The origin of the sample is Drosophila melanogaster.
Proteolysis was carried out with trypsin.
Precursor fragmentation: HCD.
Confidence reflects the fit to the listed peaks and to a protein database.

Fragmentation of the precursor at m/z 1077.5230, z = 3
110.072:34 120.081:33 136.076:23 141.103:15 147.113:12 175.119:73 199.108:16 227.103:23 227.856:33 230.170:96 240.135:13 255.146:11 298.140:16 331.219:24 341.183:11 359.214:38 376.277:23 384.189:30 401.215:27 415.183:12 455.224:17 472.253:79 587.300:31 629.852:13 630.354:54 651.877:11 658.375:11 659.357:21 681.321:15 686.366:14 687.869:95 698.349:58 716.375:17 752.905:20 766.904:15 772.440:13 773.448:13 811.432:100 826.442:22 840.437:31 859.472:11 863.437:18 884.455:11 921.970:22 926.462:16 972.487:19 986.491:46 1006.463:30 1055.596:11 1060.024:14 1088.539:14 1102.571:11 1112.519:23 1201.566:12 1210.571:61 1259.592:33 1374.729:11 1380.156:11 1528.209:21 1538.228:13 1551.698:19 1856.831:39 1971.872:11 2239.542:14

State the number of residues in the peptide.
24 residues.

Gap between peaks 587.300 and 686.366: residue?
The peaks are 99.066 apart, matching valine (V) with residue mass 99.068.

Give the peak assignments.
175.12 = y1 | 401.22 = y3 | 472.25 = y4 | 698.35 = y6 | 811.43 = y7 | 926.46 = y8 | 1112.52 = y10 | 1259.59 = y11 | 1551.70 = y13 | 1856.83 = y16 | 1971.87 = y17 | 359.21 = b1 | 587.30 = b3 | 686.37 = b4 | 630.35 = b7^2 | 1374.73 = b8 | 687.87 = b8^2 | 716.38 = b9^2 | 766.90 = b10^2 | 840.44 = b11^2 | 921.97 = b12^2 | 986.49 = b13^2 | 1060.02 = b14^2 | 1088.54 = b15^2 | 1210.57 = b17^2 | 1380.16 = b20^2 | 384.19 = y3-NH3 | 455.22 = y4-NH3 | 681.32 = y6-NH3 | 1201.57 = b17-H2O^2 | 331.22 = a1 | 658.38 = a4 | 199.11 = int(PE-CO) | 227.10 = int(PE) | 298.14 = int(PEA) | 415.18 = int(GEDI) | 120.08 = immonium F | 136.08 = immonium Y | 230.17 = intact tag

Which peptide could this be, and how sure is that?
1. (tmt)-ENNVTK(tmt)DDGTFYEFGEDIPEAPER - very strong

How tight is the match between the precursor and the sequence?
Since the calculated m/z is 1077.5225, the error works out to +0.5 ppm.

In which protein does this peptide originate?
Asparagine--tRNA ligase, cytoplasmic (AsnRS, Q9V434), residues 412 to 435.

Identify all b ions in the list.
b1, b3, b4, b7, b8, b9, b10, b11, b12, b13, b14, b15, b17 and b20.

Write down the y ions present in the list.
y1, y3, y4, y6, y7, y8, y10, y11, y13, y16 and y17.